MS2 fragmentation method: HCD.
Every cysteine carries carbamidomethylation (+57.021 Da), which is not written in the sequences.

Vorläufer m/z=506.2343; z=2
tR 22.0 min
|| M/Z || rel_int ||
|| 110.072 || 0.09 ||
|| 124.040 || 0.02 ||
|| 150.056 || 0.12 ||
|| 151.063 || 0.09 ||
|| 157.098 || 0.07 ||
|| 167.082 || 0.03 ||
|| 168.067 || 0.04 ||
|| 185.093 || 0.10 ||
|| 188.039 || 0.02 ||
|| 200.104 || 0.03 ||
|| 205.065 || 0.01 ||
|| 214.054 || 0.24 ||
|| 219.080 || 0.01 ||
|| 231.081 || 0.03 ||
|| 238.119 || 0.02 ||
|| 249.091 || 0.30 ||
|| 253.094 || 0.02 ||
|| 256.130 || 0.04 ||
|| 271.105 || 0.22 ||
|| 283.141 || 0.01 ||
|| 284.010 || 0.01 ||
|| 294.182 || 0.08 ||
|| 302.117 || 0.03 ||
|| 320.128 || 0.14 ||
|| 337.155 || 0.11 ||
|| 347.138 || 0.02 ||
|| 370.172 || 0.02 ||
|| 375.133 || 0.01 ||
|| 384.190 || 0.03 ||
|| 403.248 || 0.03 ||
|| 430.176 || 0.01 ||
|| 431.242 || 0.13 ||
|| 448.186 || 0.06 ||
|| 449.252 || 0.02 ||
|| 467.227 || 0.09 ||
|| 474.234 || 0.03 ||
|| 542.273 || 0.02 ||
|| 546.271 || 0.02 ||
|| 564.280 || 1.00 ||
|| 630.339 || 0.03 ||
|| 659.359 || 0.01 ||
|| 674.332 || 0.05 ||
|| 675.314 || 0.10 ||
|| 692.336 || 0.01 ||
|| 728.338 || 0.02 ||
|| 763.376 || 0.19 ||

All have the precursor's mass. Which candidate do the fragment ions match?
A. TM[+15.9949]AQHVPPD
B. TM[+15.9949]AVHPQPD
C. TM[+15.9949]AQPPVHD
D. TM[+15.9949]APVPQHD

C = TM[+15.9949]AQPPVHD. Totals of matched b and y ions: 6 for A, 4 for B, 9 for C and 5 for D.

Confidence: high
Peak assignments: y2 271.105, y3 370.172, y4 467.227, y5 564.280, y6 692.336, y7 763.376, b2 249.091, b3 320.128, b4 448.186, y2-18 253.094, y5-18 546.271, y6-18 674.332, y6-17 675.314, b2-64 185.093, b2-18 231.081, b3-64 256.130, b3-18 302.117, b4-64 384.190, b4-18 430.176, prec-64(2+) 474.234, int(AQ) 200.104, int(M[+15.9949]A) 219.080, int(PPV) 294.182, int(M[+15.9949]AQ) 347.138, int(PPVH) 431.242, Imm-H 110.072